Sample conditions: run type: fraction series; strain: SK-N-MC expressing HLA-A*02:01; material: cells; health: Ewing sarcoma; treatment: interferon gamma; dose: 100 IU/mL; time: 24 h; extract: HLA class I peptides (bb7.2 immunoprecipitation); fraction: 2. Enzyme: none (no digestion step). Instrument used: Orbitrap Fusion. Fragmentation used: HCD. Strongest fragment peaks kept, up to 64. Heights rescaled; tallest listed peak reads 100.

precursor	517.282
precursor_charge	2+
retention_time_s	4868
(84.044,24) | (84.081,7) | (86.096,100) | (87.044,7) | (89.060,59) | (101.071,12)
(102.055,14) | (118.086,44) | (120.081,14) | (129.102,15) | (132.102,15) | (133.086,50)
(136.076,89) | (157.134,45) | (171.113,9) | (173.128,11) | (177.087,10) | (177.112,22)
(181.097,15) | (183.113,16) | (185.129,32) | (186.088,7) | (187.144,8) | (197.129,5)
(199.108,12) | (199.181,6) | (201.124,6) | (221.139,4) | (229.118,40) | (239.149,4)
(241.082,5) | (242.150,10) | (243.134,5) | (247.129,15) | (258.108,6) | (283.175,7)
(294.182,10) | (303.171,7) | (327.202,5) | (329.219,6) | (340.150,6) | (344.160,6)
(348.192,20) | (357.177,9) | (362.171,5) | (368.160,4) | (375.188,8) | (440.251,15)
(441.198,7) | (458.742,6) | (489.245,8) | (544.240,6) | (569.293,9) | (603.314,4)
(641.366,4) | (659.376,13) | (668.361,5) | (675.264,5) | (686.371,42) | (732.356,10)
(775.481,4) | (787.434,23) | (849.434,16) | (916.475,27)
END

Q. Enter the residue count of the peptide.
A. The peptide is 9 residues long.

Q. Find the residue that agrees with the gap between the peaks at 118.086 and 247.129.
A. The peaks are 129.043 apart, matching glutamate (E) with residue mass 129.043.

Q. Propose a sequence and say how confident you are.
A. ALYPTLQEV (confidence 0.99)

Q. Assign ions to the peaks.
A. imm E-H2O = 84.044, imm L/I = 86.096, imm Q = 101.071, imm E = 102.055, y1 = 118.086, imm Y = 136.076, a2 = 157.134, internal-PT-CO = 171.113, internal-PT-H2O = 181.097, b2 = 185.129, internal-PT = 199.108, y2-H2O = 229.118, internal-LQ = 242.150, y2 = 247.129, internal-QE = 258.108, internal-YPT-H2O = 344.160, b3 = 348.192, y3-H2O = 357.177, internal-YPT = 362.171, y3 = 375.188, internal-PTLQ = 440.251, internal-PTLQE = 569.293, b6-H2O = 641.366, b6 = 659.376, y6-H2O = 668.361, y6 = 686.371, b7 = 787.434, y7 = 849.434, b8 = 916.475

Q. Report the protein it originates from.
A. ATP-binding cassette sub-family A member 13 (ABCA13, Q86UQ4), residues 2440 to 2448.

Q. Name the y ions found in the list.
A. y1, y2, y3, y6 and y7.

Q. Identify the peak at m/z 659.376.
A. The identity of the m/z 659.376 peak is b6: the first 6 residues (ALYPTL), charge 1+.